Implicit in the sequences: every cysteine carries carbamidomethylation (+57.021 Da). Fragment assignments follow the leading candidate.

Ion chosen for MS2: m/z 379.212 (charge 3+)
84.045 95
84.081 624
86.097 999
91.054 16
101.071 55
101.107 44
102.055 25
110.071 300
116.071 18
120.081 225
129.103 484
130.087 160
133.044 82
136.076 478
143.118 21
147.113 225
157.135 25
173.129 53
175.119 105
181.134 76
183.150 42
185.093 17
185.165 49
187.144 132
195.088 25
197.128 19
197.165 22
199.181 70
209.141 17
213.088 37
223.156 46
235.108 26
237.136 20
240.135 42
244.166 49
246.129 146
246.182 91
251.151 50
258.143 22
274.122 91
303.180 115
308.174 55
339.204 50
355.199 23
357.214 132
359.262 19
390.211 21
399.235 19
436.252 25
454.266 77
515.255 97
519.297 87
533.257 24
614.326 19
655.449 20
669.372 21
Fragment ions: y1+ +K 147.113, y2+ +V 246.182, y3+ +I 359.262, y4+ +C 519.297, y6++ +PY 390.211, b2+ +KE 258.143, b3+ +V 357.214, b4+ +P 454.266, y1-H2O+ 129.103, y1-NH3+ 130.087, b2-H2O+ 240.135, b3-H2O+ 339.204, b4-H2O+ 436.252, a1+ 101.107, internal VP 197.128, internal CI-CO 246.129, internal CI 274.122, immonium E-H2O 84.045, immonium K-NH3 84.081, immonium L/I 86.097, immonium E 102.055, immonium C(cam) 133.044, immonium Y 136.076
Proposed sequence: KEVPYCIVK
How sure: confident
Mods: only the fixed ones
Theoretical neutral mass: 1134.6107 Da
Bonds covered: 7 of 8
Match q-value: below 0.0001
Source protein: 60S ribosomal protein L7a (BN1205_073140, B9PKF7)
Protein's organism: Toxoplasma gondii
Stretches of unproven order: K1-E2

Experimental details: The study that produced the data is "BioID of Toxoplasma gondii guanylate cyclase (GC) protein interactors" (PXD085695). Biological source: Toxoplasma gondii RH. Protease: trypsin. Mass spectrometer used: Q Exactive.